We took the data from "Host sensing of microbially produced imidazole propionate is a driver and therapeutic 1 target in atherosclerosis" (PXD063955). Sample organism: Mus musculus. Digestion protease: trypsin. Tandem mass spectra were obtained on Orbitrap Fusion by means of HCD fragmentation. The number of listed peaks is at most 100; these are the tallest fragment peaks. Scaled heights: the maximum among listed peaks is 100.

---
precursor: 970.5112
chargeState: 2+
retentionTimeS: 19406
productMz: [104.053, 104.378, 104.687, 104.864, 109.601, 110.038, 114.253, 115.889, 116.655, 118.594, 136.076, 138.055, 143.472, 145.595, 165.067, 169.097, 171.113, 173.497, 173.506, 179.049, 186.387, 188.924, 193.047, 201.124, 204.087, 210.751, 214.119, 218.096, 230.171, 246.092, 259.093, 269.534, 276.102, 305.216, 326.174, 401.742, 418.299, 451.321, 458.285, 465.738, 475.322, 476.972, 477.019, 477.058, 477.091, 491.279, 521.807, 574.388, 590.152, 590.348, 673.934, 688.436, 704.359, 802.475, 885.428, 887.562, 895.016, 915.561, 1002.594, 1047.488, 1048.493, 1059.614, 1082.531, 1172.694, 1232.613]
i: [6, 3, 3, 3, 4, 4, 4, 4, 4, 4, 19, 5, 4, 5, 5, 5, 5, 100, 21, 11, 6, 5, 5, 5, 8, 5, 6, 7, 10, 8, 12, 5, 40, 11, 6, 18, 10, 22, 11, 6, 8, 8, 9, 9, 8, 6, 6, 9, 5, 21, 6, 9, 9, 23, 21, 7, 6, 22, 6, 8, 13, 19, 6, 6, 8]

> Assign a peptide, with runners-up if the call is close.
[TMTpro]-LGVNNISGIEEVNMF
Estimated confidence: 0.99

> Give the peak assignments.
104.053 (immonium M), 305.216 (intact tag), 418.299 (b(1)), 475.322 (b(2)), 574.388 (b(3)), 688.436 (b(4)), 802.475 (b(5)), 887.562 (a(6)), 915.561 (b(6)), 1002.594 (b(7)), 1059.614 (b(8)), 1172.694 (b(9))